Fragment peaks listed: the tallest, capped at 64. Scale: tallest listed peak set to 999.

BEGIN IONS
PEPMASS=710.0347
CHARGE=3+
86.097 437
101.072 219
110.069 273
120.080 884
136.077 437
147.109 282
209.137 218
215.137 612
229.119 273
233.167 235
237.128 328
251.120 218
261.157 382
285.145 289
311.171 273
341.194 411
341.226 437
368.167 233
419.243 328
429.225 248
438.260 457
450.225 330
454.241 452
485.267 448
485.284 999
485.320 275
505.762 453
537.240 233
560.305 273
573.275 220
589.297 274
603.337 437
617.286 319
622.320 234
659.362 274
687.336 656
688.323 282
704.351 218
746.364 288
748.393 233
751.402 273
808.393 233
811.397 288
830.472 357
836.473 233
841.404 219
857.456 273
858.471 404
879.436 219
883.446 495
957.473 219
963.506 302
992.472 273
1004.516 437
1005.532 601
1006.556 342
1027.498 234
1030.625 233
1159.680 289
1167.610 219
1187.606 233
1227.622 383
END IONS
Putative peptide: LTRSLPC(cam)QVYVNHGENLK
Confidence: tentative, 55%
Could also be: HVSLPSFNQLFGLSDPVNR picked at isotope +1 - speculative, 25%; none of these - speculative, 20%
More than one sequence is compatible with the scan.
Observed mass: 2127.082 Da
Peak labels (first sequence): 560.305 y5, 811.397 y7, 879.436 y15 2+, 957.473 y16 2+, 215.137 b2, 659.362 b11 2+, 485.267 y4-H2O, 704.351 precursor-NH3 3+, 86.097 imm(L/I), 110.069 imm(H), 136.077 imm(Y)

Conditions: Material from Homo sapiens was analysed. Conditions of this sample: material: induced pluripotent stem cells; strain: 32R1-P32. Digestion of the proteins employed trypsin. Acquired on TripleTOF 5600.